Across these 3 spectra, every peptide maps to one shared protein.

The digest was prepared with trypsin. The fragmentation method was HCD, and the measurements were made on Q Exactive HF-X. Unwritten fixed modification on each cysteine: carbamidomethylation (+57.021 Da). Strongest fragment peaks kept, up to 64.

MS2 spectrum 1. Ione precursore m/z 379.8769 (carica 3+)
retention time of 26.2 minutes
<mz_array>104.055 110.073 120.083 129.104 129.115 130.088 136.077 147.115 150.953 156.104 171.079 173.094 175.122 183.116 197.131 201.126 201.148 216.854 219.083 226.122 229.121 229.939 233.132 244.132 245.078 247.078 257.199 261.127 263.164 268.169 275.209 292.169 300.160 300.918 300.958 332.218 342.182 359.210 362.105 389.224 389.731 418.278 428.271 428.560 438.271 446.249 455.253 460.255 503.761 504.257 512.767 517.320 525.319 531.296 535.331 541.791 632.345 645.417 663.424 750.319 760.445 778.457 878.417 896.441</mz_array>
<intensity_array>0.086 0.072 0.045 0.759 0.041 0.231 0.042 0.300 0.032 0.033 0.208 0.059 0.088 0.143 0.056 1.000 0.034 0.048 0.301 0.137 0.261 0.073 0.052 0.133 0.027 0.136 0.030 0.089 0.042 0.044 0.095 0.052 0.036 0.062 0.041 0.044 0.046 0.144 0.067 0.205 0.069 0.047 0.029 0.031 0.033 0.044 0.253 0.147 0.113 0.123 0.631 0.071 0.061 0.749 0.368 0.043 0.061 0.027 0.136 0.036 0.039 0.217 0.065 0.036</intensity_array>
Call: IDMDKPYKK 99%
Peaks accounted for: 104.055 = Imm-M, 129.104 = y1-H2O, 130.088 = y1-NH3, 136.077 = Imm-Y, 147.115 = y1, 201.126 = a2, 219.083 = int(DM-CO), 229.121 = b2, 233.132 = int(PY-CO), 244.132 = int(DK), 247.078 = int(DM), 257.199 = y2-H2O, 261.127 = int(PY), 268.169 = y4++, 275.209 = y2, 292.169 = int(YK), 332.218 = y5++, 342.182 = y8+++, 362.105 = int(DMD), 389.224 = int(KPY), 389.731 = y6++, 446.249 = y7-H2O++, 455.253 = y7++, 503.761 = y8-H2O++, 504.257 = y8-NH3++, 512.767 = y8++, 517.320 = y4-H2O, 535.331 = y4, 663.424 = y5, 760.445 = y6-H2O, 778.457 = y6

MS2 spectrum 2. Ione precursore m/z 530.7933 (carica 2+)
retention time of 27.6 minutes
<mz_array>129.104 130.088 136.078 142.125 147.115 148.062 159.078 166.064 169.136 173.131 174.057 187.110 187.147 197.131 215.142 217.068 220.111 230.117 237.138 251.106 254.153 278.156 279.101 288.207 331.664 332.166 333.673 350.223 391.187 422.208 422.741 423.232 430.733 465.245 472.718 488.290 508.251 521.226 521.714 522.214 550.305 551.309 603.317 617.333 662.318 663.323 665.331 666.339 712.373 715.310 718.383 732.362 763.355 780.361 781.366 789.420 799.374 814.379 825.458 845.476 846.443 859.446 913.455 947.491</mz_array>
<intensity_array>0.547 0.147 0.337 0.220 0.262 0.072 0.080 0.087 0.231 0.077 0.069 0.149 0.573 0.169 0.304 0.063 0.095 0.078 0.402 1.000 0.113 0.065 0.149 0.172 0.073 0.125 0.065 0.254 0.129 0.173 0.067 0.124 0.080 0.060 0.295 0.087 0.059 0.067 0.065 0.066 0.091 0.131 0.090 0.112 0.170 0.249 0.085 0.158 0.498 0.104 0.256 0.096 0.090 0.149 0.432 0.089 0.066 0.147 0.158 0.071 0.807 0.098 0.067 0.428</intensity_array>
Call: ITGATENNLK 99%
Peaks accounted for: 129.104 = y1-H2O, 130.088 = y1-NH3, 147.115 = y1, 187.147 = a2, 197.131 = b2-H2O, 215.142 = b2, 230.117 = int(TGA), 254.153 = b3-H2O, 465.245 = y9-H2O++, 488.290 = y4, 617.333 = y5, 718.383 = y6, 789.420 = y7, 846.443 = y8, 947.491 = y9

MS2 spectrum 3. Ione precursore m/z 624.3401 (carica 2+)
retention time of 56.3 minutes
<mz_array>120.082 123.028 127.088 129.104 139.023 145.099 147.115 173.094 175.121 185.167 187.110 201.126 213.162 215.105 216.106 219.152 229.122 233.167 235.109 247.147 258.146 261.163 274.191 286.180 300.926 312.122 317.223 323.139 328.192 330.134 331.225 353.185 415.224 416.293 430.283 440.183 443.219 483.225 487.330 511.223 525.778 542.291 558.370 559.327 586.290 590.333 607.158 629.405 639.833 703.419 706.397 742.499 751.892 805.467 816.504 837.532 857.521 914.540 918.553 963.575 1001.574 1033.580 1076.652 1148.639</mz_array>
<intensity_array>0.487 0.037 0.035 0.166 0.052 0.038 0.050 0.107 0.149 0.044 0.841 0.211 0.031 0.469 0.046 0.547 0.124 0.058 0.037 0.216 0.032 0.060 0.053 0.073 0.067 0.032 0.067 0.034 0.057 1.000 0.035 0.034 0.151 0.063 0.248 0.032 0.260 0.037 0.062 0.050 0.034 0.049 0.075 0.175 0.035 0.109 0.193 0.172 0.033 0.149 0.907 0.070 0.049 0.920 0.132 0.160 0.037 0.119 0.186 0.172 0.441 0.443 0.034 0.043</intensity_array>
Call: DVDIVFEGVVR 90%
Peaks accounted for: 120.082 = Imm-F, 175.121 = y1, 185.167 = int(IV-CO), 187.110 = a2, 201.126 = int(DI-CO), 213.162 = int(IV), 215.105 = b2, 229.122 = int(DI), 274.191 = y2, 312.122 = b3-H2O, 328.192 = int(VDI), 330.134 = b3, 415.224 = a4, 430.283 = y4, 443.219 = b4, 542.291 = b5, 559.327 = y5, 706.397 = y6, 805.467 = y7, 918.553 = y8, 1033.580 = y9
Probably mixed in: VFSGDIAAAVGLK, 2+, precursor 624.36. Ions: 147.115 = y1, 247.147 = b2, 317.223 = y3, 416.293 = y4, 487.330 = y5, 558.370 = y6, 629.405 = y7, 857.521 = y9, 914.540 = y10, 1001.574 = y11, 1148.639 = y12

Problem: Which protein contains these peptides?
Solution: UvrABC system protein A (uvrA, A0AAW9JU16, Carnobacterium maltaromaticum).

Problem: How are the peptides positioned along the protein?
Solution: IDMDKPYKK (330-338), DVDIVFEGVVR (369-379), ITGATENNLK (614-623).

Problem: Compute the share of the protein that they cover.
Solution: 30 of 949 residues; coverage 3%.